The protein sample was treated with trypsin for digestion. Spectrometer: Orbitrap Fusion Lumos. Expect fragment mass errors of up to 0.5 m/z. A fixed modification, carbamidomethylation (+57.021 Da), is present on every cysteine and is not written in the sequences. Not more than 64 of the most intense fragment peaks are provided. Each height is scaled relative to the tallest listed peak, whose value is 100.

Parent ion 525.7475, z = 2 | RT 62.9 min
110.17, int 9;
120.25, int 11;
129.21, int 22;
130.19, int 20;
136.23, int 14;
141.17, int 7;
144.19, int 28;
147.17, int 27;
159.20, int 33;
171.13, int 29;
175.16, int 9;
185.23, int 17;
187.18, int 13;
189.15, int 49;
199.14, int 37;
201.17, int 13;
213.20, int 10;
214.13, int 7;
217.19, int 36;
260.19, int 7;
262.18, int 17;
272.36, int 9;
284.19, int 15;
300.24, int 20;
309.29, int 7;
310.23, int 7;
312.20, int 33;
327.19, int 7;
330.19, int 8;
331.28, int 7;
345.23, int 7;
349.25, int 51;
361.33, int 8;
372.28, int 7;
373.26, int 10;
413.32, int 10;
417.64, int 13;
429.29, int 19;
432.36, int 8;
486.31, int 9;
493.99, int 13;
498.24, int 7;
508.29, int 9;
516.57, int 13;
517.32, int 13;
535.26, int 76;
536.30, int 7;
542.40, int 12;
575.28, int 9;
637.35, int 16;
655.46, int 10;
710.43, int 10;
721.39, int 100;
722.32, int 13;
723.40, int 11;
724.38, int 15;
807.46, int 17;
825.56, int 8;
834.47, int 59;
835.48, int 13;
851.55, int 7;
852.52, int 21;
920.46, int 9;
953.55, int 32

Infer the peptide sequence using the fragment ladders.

Precursor m/z = 525.7475, charge = 2+, neutral mass = 1049.480 Da.

Stepping through the y ions from the C-terminus, beginning from water plus a proton (19.018):
y1 147.17: +128.15 = K/Q
y2 262.18: +115.01 = D
y3 349.25: +87.07 = S
y4 535.26: +186.01 = W
y5 721.39: +186.13 = W
y6 834.47: +113.08 = L/I
Remainder from the last y ion to MH+: 216.02 = a mass that would fit D + T, or E + S

Reading from the N-terminal end, the b series starts at a proton (1.007):
b2 217.19: +216.18 = a mass that would fit D + T, or E + S
b3 330.19: +113.00 = L/I

Putting the steps together: <gap 216.18>LWWSD(K/Q). This is not a full sequence. Any L could be I.

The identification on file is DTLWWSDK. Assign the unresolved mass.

216.18 = DT (calculated 216.075)
Calculated mass 1049.482 Da; observed 1049.480 Da.

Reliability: 0.99
Explained peaks: 129.21 is y(1)-18, 147.17 is y(1), 159.20 is immonium W, 189.15 is a(2), 199.14 is b(2)-18, 217.19 is b(2), 262.18 is y(2), 312.20 is b(3)-18, 330.19 is b(3), 349.25 is y(3), 361.33 is y(5)(2+), 498.24 is b(4)-18, 535.26 is y(4), 536.30 is y(4) isotope, 721.39 is y(5), 722.32 is y(5) isotope, 834.47 is y(6), 835.48 is y(6) isotope